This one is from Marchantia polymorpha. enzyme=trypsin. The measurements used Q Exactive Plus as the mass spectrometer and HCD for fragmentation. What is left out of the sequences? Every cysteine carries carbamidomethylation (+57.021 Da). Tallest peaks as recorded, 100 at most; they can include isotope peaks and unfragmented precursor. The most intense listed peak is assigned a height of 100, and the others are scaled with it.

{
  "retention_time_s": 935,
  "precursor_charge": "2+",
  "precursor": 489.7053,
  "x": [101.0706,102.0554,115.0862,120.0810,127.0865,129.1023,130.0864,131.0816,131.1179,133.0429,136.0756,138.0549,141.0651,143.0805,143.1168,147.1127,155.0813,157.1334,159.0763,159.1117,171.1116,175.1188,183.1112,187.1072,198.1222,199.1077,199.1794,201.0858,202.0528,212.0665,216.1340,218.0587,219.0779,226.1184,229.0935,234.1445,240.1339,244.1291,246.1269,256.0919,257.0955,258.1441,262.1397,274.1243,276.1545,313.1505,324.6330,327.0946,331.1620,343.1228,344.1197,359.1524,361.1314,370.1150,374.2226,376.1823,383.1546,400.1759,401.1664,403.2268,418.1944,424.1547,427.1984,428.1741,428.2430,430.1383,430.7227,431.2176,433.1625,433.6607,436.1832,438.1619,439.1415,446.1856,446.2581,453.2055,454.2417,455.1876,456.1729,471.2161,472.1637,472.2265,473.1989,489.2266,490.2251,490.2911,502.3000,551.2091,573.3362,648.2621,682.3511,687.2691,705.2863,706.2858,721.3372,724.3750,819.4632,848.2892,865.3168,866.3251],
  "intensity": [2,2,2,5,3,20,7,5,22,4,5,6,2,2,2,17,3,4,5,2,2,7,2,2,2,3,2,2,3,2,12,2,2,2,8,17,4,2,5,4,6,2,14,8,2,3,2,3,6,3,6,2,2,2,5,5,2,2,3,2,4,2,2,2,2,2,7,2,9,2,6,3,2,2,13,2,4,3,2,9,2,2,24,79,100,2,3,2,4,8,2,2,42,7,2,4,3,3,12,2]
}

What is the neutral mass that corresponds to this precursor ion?
977.396 Da, where the mass equals 2 times (m/z − 1.00728).

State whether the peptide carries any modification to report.
The answer is no.

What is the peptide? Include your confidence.
LCGPDCEK - firm

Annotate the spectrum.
{"147.1127": "y1+", "276.1545": "y2+", "436.1832": "y3+", "551.2091": "y4+", "648.2621": "y5+", "324.6330": "y5++", "705.2863": "y6+", "865.3168": "y7+", "433.1625": "y7++", "274.1243": "b2+", "129.1023": "y1-H2O+", "130.0864": "y1-NH3+", "258.1441": "y2-H2O+", "687.2691": "y6-H2O+", "848.2892": "y7-NH3+", "424.1547": "y7-H2O++", "246.1269": "a2+", "430.1383": "int CGPD", "102.0554": "E immonium", "133.0429": "C(cam) immonium", "433.6607": "y7++ 13C", "706.2858": "y6+ 13C", "866.3251": "y7+ 13C"}

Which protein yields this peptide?
peptidylprolyl isomerase (AXG93_93s1200, A0A176WTR5), residues 91 to 98.

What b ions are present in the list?
b2.

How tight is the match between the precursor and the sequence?
The m/z calculates to 489.7046, so the error is +1.4 ppm.

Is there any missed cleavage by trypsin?
Missed cleavages: none.